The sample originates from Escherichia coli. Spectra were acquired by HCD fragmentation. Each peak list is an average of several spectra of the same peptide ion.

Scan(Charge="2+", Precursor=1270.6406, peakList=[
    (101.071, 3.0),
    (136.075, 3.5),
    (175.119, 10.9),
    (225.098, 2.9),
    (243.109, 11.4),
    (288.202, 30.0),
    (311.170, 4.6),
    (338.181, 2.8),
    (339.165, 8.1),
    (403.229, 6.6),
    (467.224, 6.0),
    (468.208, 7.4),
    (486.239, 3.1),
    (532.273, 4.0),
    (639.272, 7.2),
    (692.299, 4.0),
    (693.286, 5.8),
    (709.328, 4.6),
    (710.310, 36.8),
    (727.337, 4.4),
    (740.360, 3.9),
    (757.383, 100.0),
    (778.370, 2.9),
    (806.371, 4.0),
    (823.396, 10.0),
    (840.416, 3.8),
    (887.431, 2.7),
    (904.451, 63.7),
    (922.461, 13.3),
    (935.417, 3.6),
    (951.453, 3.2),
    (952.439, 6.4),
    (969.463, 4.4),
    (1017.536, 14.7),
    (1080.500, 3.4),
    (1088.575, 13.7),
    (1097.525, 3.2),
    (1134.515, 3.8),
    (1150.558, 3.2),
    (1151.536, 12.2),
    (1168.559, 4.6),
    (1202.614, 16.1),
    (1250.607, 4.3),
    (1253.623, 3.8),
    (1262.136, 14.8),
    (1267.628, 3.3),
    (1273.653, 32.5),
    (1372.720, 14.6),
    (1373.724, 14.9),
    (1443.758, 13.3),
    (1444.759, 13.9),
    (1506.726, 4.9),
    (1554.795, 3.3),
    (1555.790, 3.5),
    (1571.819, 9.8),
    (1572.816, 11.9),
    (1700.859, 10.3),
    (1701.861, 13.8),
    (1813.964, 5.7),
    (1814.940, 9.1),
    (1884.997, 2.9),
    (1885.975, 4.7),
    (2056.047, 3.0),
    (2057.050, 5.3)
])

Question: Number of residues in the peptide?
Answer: Its length is 23 residues.

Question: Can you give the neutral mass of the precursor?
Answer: With 1.00728 as the proton mass, (m/z − 1.00728) × 2 = 2539.267 Da.

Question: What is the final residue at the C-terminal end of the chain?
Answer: R (arginine).

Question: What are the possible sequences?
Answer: QNLEGNALEQAVANAIFPQEDLR
Probability: 0.99

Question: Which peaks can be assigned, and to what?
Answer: 101.071 [a1] | 175.119 [y1] | 225.098 [b2-H2O] | 243.109 [b2] | 288.202 [y2] | 338.181 [b3-H2O] | 339.165 [b3-NH3] | 403.229 [y3] | 467.224 [b4-H2O] | 468.208 [b4-NH3] | 532.273 [y4] | 639.272 [b6-NH3] | 709.328 [b7-H2O] | 710.310 [b7-NH3] | 727.337 [b7] | 740.360 [y6-NH3] | 757.383 [y6] | 823.396 [b8-NH3] | 840.416 [b8] | 887.431 [y7-NH3] | 904.451 [y7] | 951.453 [b9-H2O] | 952.439 [b9-NH3] | 969.463 [b9] | 1017.536 [y8] | 1080.500 [b10-NH3] | 1088.575 [y9] | 1097.525 [b10] | 1150.558 [b11-H2O] | 1151.536 [b11-NH3] | 1168.559 [b11] | 1202.614 [y10] | 1250.607 [b12-NH3] | 1262.136 [prec-NH3^2] | 1267.628 [b12] | 1273.653 [y11] | 1372.720 [y12] | 1373.724 [y12 isotope] | 1443.758 [y13] | 1444.759 [y13 isotope] | 1506.726 [b15-NH3] | 1554.795 [y14-NH3] | 1555.790 [y14-NH3 isotope] | 1571.819 [y14] | 1572.816 [y14 isotope] | 1700.859 [y15] | 1701.861 [y15 isotope] | 2056.047 [y19] | 2057.050 [y19 isotope]

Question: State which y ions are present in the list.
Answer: y1, y2, y3, y4, y6, y7, y8, y9, y10, y11, y12, y13, y14, y15 and y19.